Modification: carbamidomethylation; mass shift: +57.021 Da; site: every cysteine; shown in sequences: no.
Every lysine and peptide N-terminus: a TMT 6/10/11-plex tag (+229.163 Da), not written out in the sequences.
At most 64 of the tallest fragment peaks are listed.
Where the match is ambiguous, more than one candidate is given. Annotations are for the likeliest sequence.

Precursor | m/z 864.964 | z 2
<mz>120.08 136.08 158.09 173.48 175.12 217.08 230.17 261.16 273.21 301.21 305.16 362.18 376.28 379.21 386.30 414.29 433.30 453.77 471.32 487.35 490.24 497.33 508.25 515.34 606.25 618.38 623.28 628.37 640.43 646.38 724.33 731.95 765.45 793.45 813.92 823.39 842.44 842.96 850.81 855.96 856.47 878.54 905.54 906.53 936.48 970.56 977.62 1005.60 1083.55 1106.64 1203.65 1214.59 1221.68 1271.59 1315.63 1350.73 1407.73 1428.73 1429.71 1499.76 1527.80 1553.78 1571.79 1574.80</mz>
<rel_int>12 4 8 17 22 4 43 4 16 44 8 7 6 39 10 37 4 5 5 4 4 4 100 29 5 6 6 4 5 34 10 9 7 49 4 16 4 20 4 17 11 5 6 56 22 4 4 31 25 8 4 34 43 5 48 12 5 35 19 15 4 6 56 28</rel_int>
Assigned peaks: 175.12 = y1 +R; 379.21 = y3 +GF; 508.25 = y4 +E; 623.28 = y5 +D; 724.33 = y6 +T; 823.39 = y7 +V; 936.48 = y8 +L; 1083.55 = y9 +F; 1214.59 = y10 +M; 1315.63 = y11 +T; 1428.73 = y12 +L; 301.21 = b1 +A; 414.29 = b2 +L; 515.34 = b3 +T; 646.38 = b4 +M; 793.45 = b5 +F; 906.53 = b6 +L; 1005.60 = b7 +V; 1106.64 = b8 +T; 1221.68 = b9 +D; 1350.73 = b10 +E; 1407.73 = b11 +G; 158.09 = y1-NH3; 305.16 = y2-NH3; 362.18 = y3-NH3; 490.24 = y4-H2O; 606.25 = y5-NH3; 497.33 = b3-H2O; 628.37 = b4-H2O; 1203.65 = b9-H2O; 273.21 = a1; 386.30 = a2; 487.35 = a3; 618.38 = a4; 765.45 = a5; 878.54 = a6; 855.96 = precursor-H2O++; 217.08 = int. TD; 261.16 = int. FL; 120.08 = imm F; 230.17 = cleaved tag
What it could be: {"ALTMFLVTDEGFR": "99%"}
Calculated mass: 1727.9119 Da
Intensity explained: 78%
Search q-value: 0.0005

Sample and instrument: Sample: Chlamydomonas reinhardtii. The sample: material: extracellular vesicles from culture medium. The digest was prepared with trypsin. Data were collected with HCD fragmentation on Orbitrap Fusion.